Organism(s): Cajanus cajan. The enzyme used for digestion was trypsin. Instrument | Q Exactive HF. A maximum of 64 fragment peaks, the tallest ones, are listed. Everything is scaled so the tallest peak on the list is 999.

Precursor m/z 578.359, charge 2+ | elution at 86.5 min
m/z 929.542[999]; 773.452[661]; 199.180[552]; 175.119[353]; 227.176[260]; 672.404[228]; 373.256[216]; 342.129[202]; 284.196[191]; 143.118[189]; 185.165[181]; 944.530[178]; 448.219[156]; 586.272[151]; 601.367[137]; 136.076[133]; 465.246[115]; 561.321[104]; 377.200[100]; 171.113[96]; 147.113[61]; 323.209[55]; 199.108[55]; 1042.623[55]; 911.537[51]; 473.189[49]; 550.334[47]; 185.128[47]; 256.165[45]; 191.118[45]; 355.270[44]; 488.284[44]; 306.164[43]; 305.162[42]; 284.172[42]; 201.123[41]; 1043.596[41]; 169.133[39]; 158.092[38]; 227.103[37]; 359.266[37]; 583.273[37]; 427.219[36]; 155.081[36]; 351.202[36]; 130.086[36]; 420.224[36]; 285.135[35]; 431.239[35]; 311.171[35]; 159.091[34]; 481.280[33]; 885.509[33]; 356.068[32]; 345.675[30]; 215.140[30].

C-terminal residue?
Arginine, written R.

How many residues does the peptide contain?
Peptide length = 11 residues.

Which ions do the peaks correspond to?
[(143.118, "int. LG-CO"), (158.092, "y1-NH3"), (171.113, "int. LG"), (175.119, "y1"), (185.128, "int. AL"), (199.180, "a2"), (201.123, "int. VT"), (227.176, "b2"), (284.196, "b3"), (373.256, "y3"), (488.284, "y4"), (601.367, "y5"), (672.404, "y6"), (773.452, "y7"), (911.537, "y9-H2O"), (929.542, "y9"), (1042.623, "y10")]

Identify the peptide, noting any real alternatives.
LLGVTALDVVR
Match probability: 99%
Alternative assignments: n/a